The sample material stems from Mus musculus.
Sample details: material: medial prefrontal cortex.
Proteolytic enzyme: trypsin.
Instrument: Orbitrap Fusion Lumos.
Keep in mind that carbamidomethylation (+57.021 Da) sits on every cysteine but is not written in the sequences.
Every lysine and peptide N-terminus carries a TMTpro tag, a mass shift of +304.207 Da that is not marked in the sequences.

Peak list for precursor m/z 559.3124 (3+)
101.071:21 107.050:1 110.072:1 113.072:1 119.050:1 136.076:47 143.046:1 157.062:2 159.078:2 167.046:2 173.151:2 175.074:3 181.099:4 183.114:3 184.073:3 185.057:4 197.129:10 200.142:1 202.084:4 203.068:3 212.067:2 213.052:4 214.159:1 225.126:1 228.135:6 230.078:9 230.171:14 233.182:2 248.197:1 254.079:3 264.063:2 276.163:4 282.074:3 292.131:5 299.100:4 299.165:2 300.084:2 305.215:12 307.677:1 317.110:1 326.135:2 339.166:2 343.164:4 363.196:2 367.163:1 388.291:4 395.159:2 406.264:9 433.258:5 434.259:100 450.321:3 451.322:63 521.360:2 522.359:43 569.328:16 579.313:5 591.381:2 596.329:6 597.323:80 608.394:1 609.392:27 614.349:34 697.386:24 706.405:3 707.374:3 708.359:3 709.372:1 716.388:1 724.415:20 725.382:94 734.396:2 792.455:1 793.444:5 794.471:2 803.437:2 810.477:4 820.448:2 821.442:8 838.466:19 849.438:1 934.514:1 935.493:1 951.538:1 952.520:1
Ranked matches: {"EYQLNDSAK": "confident"}
Modified residues: only the fixed ones
Formula: C61[13C]14H120N14[15N]4O24
Theoretical neutral mass: 1674.9074 Da
Bonds covered: 8 of 8
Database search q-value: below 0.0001
From protein: Guanine nucleotide-binding protein G(o) subunit alpha (Gnao1, P18872)
Species: Mus musculus
Residues whose order the peaks leave open: none
Explained peaks: 101.071 is imm Q, 136.076 is imm Y, 159.078 is internal SA, 175.074 is internal DS-CO, 185.057 is internal DS-H2O, 200.142 is internal LN-CO, 202.084 is internal ND-CO, 203.068 is internal DS, 228.135 is internal LN, 230.078 is internal ND, 292.131 is internal YQ, 299.100 is internal NDS-H2O, 305.215 is intact tag, 317.110 is internal NDS, 343.164 is internal LND, 406.264 is a(1), 434.259 is b(1), 451.322 is y(1), 522.359 is y(2), 569.328 is a(2), 579.313 is b(2)-H2O, 591.381 is y(3)-H2O, 597.323 is b(2), 609.392 is y(3), 697.386 is a(3), 706.405 is y(4)-H2O, 707.374 is b(3)-H2O, 708.359 is b(3)-NH3, 724.415 is y(4), 725.382 is b(3), 810.477 is a(4), 820.448 is b(4)-H2O, 821.442 is b(4)-NH3, 838.466 is b(4)